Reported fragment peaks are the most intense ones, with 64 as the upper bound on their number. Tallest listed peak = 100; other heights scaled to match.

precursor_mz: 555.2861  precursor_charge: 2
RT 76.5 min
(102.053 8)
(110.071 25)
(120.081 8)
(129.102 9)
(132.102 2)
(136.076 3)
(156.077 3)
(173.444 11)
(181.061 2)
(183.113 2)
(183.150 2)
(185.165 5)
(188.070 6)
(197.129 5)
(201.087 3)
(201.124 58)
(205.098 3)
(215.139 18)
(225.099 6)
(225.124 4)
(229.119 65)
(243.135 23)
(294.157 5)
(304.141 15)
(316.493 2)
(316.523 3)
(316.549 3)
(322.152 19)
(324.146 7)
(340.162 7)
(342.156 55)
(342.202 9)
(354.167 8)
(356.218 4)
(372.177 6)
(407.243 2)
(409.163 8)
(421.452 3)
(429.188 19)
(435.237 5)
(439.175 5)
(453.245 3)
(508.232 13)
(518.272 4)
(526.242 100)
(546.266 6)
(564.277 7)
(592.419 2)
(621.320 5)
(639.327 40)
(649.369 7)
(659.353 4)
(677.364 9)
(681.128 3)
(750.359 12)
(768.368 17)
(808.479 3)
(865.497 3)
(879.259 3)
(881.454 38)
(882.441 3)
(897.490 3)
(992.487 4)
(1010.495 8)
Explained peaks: 110.071 is Imm-H, 201.124 is a2, 205.098 is y1, 215.139 is EL-CO internal, 225.099 is SH internal, 225.124 is EL-H2O internal, 229.119 is b2, 243.135 is EL internal, 304.141 is PSH-H2O internal, 322.152 is PSH internal, 324.146 is y2-H2O, 342.156 is y2, 342.202 is b3, 354.167 is ELE-H2O internal, 356.218 is LEL internal, 372.177 is ELE internal, 429.188 is y3, 435.237 is LPSH internal, 453.245 is b8++, 508.232 is y4-H2O, 526.242 is y4, 621.320 is y5-H2O, 639.327 is y5, 750.359 is y6-H2O, 768.368 is y6, 881.454 is y7, 992.487 is y8-H2O, 1010.495 is y8
Suggested sequence: VELELPSHW (high)
Modifications: none
Chemical formula: C52H76N12O15
Theoretical neutral mass: 1108.5553 Da
Precursor mass error: +2.1 ppm
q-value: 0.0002
Source protein: Transmembrane protein 132A (TMEM132A, Q24JP5)
Protein positions: 186-194
Taxon: Homo sapiens
Observed mass: 1108.558 Da
Residues the ladder does not order: none

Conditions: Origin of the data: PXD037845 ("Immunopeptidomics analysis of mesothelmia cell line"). Taxonomy: Homo sapiens. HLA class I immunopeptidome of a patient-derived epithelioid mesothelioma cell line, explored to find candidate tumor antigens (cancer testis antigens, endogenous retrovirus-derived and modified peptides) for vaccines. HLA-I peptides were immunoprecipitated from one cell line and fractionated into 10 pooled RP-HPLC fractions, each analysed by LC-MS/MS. Keep in mind that nobody digested this sample with a protease before measuring it. Source instrument: Orbitrap Fusion.